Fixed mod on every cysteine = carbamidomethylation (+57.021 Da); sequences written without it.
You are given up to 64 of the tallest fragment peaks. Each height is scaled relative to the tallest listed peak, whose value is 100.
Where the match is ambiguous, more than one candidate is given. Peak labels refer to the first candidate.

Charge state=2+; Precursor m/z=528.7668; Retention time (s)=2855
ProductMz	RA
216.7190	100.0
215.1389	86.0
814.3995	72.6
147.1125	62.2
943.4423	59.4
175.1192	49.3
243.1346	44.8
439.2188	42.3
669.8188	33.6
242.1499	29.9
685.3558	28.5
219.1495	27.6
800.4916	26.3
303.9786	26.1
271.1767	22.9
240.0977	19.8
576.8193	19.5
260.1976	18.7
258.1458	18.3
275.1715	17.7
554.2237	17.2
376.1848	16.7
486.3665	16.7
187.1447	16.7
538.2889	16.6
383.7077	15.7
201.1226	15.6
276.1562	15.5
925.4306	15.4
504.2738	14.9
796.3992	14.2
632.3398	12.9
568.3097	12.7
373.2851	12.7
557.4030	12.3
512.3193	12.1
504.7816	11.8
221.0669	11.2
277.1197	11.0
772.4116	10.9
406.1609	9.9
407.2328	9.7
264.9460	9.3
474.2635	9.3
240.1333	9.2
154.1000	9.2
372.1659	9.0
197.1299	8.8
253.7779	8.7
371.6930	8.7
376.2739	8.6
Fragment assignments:
y1 147.1125
y2 276.1562
y3 439.2188
y4 538.2889
y5 685.3558
y6 814.3995
y7 943.4423
b2 243.1346
y2-H2O 258.1458
y7-H2O 925.4306
a2 215.1389
internal EF 277.1197
internal EFV 376.1848
internal EEF 406.1609
Suggested sequence: IEEFVYEK (high, 99%)
Chemical formula: C50H73N9O16; Precursor mass error: +1.4 ppm; Intensity explained: 42%; Cleavages seen: 7 of 7; Measured neutral mass: 1055.519 Da; Order taken from the database: none

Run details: Source organism: Bos taurus. The sample: material: testes parenchyma. Protease used: trypsin. Peptides were fragmented with HCD and the spectra were recorded on Q Exactive.